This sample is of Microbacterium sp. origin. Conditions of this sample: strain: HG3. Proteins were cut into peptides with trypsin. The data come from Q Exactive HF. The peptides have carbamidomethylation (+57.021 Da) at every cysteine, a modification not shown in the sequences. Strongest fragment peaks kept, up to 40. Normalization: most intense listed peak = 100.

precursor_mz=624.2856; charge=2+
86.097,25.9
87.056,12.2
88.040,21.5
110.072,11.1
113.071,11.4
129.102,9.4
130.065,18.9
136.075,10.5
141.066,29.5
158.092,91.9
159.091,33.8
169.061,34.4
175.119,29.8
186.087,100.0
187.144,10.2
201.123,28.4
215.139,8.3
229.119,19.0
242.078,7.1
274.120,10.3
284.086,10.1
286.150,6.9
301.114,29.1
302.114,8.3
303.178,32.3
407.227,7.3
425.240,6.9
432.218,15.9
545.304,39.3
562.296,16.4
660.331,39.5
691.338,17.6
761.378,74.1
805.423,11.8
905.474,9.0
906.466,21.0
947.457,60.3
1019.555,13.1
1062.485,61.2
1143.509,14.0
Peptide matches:
1. NADWTDIEQR 99%
Mods: none; Precursor error: -0.9 ppm; Backbone bonds with an ion: 8 of 9; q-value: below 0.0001; Precursor neutral mass: 1246.557 Da
Annotated peaks: 175.119 [y1] | 303.178 [y2] | 432.218 [y3] | 545.304 [y4] | 660.331 [y5] | 761.378 [y6] | 947.457 [y7] | 1062.485 [y8] | 186.087 [b2] | 301.114 [b3] | 286.150 [y2-NH3] | 169.061 [b2-NH3] | 284.086 [b3-NH3] | 87.056 [a1] | 158.092 [a2] | 201.123 [int(DI-CO)] | 229.119 [int(DI)] | 274.120 [int(DW-CO)] | 302.114 [int(DW)] | 86.097 [Imm-L/I] | 88.040 [Imm-D] | 159.091 [Imm-W]